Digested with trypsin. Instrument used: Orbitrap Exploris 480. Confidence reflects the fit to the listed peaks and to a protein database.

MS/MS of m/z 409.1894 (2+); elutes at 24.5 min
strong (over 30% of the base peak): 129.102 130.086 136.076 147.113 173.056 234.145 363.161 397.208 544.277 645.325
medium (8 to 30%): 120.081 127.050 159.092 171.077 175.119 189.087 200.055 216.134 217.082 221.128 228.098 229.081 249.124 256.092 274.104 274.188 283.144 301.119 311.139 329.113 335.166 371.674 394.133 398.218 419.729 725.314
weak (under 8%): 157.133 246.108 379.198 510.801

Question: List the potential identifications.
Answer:
1. GN[+0.9840]TFYSK, 98%

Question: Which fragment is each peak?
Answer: 234.145 (y2), 544.277 (y4), 397.208 (y3), 129.102 (y1-H2O), 147.113 (y1), 173.056 (b2), 136.076 (immonium Y), 645.325 (y5), 130.086 (y1-NH3), 120.081 (immonium F), 216.134 (y2-H2O), 189.087 (int. N[+0.9840]T-CO), 283.144 (int. FY-CO), 221.128 (int. TF-CO), 249.124 (int. TF), 217.082 (int. N[+0.9840]T), 371.674 (y6-H2O++), 274.104 (b3), 311.139 (int. FY), 256.092 (b3-H2O), 246.108 (a3), 379.198 (y3-H2O)

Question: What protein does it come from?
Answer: Alpha-2-macroglobulin (LOC127362163, A0A8P4KEH9), residues 107 to 113 (other genes whose proteins hold it: 1).

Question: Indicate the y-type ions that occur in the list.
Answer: y1, y2, y3, y4 and y5.

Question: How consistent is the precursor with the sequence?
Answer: Computed m/z 409.1900, giving -1.4 ppm error.